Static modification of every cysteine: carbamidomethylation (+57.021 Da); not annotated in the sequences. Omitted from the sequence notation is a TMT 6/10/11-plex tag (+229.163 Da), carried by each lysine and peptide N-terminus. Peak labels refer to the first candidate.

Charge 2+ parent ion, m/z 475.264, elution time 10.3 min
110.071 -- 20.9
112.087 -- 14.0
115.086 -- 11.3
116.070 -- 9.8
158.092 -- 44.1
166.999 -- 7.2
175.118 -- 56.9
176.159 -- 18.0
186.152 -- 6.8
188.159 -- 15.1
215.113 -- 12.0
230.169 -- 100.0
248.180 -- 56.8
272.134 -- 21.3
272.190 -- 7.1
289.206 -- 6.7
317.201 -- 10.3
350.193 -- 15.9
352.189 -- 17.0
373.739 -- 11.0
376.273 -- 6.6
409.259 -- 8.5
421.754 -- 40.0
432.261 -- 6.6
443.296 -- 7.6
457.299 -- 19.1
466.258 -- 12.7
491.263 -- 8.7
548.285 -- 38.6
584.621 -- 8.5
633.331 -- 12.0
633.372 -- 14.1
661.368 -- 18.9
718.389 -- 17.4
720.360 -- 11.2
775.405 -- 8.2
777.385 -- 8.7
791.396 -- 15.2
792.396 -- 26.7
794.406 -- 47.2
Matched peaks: 175.118 [y1]; 633.331 [y7]; 317.201 [b1]; 491.263 [b3]; 548.285 [b4]; 661.368 [b5]; 718.389 [b6]; 775.405 [b7]; 158.092 [y1-NH3]; 215.113 [y2-NH3]; 272.134 [y3-NH3]; 289.206 [a1]; 633.372 [a5]; 466.258 [p-H2O 2+]; 112.087 [immonium R-NH3]; 230.169 [intact tag]
Proposed peptide: SSSGLGGR
Certainty: 99%
Modifications: only the fixed ones; Chemical formula: C35[13C]4H69N12[15N]O14; Explained intensity: 50%; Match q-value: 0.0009; Precursor neutral mass: 948.513 Da; Stretches of unproven order: none

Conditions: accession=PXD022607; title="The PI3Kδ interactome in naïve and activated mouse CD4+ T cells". Sample: Mus musculus. Recorded for this sample: material: CD4+ T cell blasts; extract: streptavidin affinity purification; mixed: p110δ-AviTag vs control pull-down, unstimulated vs TCR-stimulated. The proteins had been digested by trypsin. Setup: Q Exactive Plus, HCD.